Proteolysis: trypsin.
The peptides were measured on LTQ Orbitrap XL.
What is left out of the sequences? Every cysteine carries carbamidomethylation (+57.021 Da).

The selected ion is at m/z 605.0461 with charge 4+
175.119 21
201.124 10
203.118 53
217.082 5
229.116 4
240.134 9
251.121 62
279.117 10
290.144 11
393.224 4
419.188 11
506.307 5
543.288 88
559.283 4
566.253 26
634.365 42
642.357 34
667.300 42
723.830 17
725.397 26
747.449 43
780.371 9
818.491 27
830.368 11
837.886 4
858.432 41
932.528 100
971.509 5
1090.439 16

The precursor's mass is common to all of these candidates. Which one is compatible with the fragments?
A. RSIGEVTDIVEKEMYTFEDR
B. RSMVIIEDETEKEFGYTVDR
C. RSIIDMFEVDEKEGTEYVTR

Option: A; peptide: RSIGEVTDIVEKEMYTFEDR.

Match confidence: very strong
Fragment assignments: y(1)+ = 175.119; internal-SI = 201.124; internal-TD = 217.082; internal-EV = 229.116; y(2)+ = 290.144; y(3)+ = 419.188; b(5)+ = 543.288; y(4)+ = 566.253; b(6)+ = 642.357; y(5)+ = 667.300; y(11)++ = 723.830; b(7)-H2O+ = 725.397; y(12)++ = 780.371; y(6)+ = 830.368; y(13)++ = 837.886; b(8)+ = 858.432; b(9)+ = 971.509; y(8)+ = 1090.439